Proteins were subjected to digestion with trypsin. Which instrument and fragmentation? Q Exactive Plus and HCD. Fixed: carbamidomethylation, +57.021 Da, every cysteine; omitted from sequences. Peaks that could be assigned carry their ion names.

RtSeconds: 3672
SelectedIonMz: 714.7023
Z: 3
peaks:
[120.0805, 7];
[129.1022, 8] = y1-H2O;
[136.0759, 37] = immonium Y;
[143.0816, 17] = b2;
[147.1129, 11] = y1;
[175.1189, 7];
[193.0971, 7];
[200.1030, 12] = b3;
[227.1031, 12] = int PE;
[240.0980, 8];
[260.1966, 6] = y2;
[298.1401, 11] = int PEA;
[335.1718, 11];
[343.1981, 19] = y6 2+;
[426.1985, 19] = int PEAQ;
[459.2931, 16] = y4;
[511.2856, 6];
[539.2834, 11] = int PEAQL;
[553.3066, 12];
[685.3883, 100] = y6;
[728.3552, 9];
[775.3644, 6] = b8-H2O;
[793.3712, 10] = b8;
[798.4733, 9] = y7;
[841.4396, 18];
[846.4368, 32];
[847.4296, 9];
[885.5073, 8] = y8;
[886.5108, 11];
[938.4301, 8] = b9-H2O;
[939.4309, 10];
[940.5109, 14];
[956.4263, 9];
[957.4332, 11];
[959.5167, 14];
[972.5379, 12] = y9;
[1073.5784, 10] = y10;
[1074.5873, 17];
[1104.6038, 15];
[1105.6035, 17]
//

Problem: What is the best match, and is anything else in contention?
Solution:
  AAGYTSIEYITSSLPEAQLK (prob. 99%)

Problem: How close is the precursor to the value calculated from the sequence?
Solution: Compared with the calculated m/z (714.7037), the error amounts to -1.9 ppm.

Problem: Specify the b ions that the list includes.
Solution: b2, b3 and b8.

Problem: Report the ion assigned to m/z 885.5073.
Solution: m/z 885.5073 is identified as y8, representing the last 8 residues (SLPEAQLK), charge 1+.